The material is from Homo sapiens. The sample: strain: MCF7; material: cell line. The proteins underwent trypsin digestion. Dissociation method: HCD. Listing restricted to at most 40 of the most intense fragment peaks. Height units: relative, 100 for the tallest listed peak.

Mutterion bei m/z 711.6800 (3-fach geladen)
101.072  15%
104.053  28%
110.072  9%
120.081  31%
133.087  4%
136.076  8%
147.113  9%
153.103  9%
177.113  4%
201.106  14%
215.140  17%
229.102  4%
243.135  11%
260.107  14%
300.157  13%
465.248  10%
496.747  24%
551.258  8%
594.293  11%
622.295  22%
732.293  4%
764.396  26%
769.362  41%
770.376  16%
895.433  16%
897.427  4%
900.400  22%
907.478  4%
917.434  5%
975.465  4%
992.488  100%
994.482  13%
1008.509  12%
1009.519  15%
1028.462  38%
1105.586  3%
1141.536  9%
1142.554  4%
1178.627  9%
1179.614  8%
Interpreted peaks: 147.113 -> y1 +K, 465.248 -> y4 +GNF, 594.293 -> y5 +E, 764.396 -> y7 +GL, 895.433 -> y8 +M, 992.488 -> y9 +P, 496.747 -> y9 2+, 551.258 -> b5, 622.295 -> b6 +A, 769.362 -> b7 +F, 900.400 -> b8 +M, 1028.462 -> b9 +Q, 1141.536 -> b10 +I, 770.376 -> b14 2+, 975.465 -> y9-NH3, 201.106 -> int(PM-CO), 215.140 -> int(LE-CO), 229.102 -> int(PM), 243.135 -> int(LE), 260.107 -> int(MQ), 300.157 -> int(GLE), 101.072 -> immonium Q, 104.053 -> immonium M, 110.072 -> immonium H, 120.081 -> immonium F
Best hit: LN[Deamidated]HNAAFMQIPMGLEGNFK, probability 50%; else LNHN[Deamidated]AAFMQIPMGLEGNFK, probability 50%
Protein match: Elongation factor G, mitochondrial (GFM1, Q96RP9)
Residues: 194-212
Precursor neutral mass: 2132.018 Da